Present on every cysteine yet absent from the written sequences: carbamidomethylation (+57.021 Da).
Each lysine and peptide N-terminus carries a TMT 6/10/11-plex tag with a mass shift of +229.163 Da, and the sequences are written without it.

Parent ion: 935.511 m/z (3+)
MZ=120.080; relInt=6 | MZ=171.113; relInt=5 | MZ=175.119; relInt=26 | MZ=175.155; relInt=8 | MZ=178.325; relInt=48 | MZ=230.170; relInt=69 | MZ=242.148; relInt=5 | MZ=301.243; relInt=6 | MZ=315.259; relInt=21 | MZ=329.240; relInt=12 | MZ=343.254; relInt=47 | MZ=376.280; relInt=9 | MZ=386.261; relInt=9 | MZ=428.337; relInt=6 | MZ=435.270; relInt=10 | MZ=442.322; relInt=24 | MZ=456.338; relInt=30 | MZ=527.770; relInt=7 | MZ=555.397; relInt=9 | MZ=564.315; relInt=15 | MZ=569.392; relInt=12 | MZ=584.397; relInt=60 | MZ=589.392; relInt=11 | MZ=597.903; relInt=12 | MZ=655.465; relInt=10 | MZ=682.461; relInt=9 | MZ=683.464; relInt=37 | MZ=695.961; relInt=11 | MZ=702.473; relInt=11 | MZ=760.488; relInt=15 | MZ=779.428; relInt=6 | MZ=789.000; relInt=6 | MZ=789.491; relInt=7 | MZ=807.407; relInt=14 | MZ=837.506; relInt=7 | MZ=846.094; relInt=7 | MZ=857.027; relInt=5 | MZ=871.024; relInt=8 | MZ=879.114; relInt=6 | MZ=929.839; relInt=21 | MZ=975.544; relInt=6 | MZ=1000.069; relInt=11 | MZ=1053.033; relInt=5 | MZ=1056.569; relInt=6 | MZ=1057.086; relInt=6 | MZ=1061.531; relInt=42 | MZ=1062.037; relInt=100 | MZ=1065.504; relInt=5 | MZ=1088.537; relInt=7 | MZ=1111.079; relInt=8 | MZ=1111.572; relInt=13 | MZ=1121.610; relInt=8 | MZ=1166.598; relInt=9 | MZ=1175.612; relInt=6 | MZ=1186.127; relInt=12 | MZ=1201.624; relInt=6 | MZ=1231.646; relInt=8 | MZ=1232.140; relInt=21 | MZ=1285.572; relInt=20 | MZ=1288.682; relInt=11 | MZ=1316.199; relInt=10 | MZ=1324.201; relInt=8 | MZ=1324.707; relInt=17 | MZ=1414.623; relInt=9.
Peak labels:
175.12,y1 +R
435.27,y3 +FL
564.32,y4 +E
807.41,y6 +NE
1065.50,y8 +EE
1285.57,y10 +GY
1414.62,y11 +E
1061.53,y16²⁺
1111.08,y17²⁺ +V
1231.65,y19²⁺ +IQ
343.25,b1 +L
456.34,b2 +I
584.40,b3 +Q
683.46,b4 +V
569.39,b6²⁺ +PK
597.90,b7²⁺ +G
695.96,b9²⁺ +PV
760.49,b10²⁺ +E
789.00,b11²⁺ +G
1053.03,y16-NH3²⁺
1166.60,y18-NH3²⁺
589.39,b7-NH3²⁺
315.26,a1
428.34,a2
929.84,prec-NH3³⁺
242.15,internal-IQ
837.51,internal-PKGPVE
120.08,F immonium
230.17,cleaved tag
1062.04,y16²⁺+i
1111.57,y17²⁺+i
1232.14,y19²⁺+i
Best hit: LIQVPKGPVEGYEENEEFLR (confidence 99%)
Molecular formula: C122[13C]8H204N28[15N]2O38; Intensity explained: 68%; Cleavages seen: 14 of 19; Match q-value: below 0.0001; Protein's organism: Homo sapiens; Measured neutral mass: 2803.511 Da; Residues the ladder does not order: P5-K6, P8-V9, N15-E16, F18-L19

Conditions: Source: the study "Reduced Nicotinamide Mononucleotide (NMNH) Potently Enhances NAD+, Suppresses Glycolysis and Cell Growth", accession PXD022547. The sample material stems from Homo sapiens. Sample conditions: material: cultured cells. The proteins underwent trypsin digestion. The mass spectrometer used was Orbitrap Fusion Lumos, with HCD as the fragmentation method.